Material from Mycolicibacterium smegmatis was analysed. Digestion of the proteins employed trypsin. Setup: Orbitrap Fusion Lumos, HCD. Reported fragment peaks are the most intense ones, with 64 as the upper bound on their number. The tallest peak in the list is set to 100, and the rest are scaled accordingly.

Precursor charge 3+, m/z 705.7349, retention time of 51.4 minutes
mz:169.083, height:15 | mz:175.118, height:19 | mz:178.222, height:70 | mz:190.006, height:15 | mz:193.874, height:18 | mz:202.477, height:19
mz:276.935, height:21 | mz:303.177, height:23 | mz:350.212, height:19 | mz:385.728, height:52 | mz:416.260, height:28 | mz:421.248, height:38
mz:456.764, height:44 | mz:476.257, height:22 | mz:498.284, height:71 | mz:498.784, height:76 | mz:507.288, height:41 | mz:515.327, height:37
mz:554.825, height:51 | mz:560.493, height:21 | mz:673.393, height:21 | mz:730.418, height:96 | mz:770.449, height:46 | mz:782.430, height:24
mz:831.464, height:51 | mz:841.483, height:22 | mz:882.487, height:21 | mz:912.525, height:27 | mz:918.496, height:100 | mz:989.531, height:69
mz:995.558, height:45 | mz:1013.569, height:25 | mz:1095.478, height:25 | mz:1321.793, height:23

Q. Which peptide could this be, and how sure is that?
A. RSTVALAAAATLASTGSAVIGAR
Posterior probability: 0.99

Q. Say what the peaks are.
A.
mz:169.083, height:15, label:? | mz:175.118, height:19, label:y1 | mz:178.222, height:70, label:? | mz:190.006, height:15, label:? | mz:193.874, height:18, label:? | mz:202.477, height:19, label:?
mz:276.935, height:21, label:? | mz:303.177, height:23, label:y3 | mz:350.212, height:19, label:b7^2 | mz:385.728, height:52, label:b8^2 | mz:416.260, height:28, label:y4 | mz:421.248, height:38, label:b9^2
mz:456.764, height:44, label:b10^2 | mz:476.257, height:22, label:? | mz:498.284, height:71, label:b11-H2O^2 | mz:498.784, height:76, label:b11-H2O^2 iso1 | mz:507.288, height:41, label:b11^2 | mz:515.327, height:37, label:y5
mz:554.825, height:51, label:b12-H2O^2 | mz:560.493, height:21, label:? | mz:673.393, height:21, label:y7 | mz:730.418, height:96, label:y8 | mz:770.449, height:46, label:b8 | mz:782.430, height:24, label:?
mz:831.464, height:51, label:y9 | mz:841.483, height:22, label:b9 | mz:882.487, height:21, label:? | mz:912.525, height:27, label:b10 | mz:918.496, height:100, label:y10 | mz:989.531, height:69, label:y11
mz:995.558, height:45, label:b11-H2O | mz:1013.569, height:25, label:b11 | mz:1095.478, height:25, label:? | mz:1321.793, height:23, label:?

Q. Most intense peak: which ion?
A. At m/z 918.496: y10, corresponding to the last 10 residues (STGSAVIGAR), charge 1+.

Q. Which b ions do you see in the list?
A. b7, b8, b9, b10 and b11.

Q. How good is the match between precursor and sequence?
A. The error is +1.0 ppm relative to the theoretical m/z of 705.7342.

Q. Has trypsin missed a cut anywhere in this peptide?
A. The enzyme failed to cut after R1, giving a count of 1.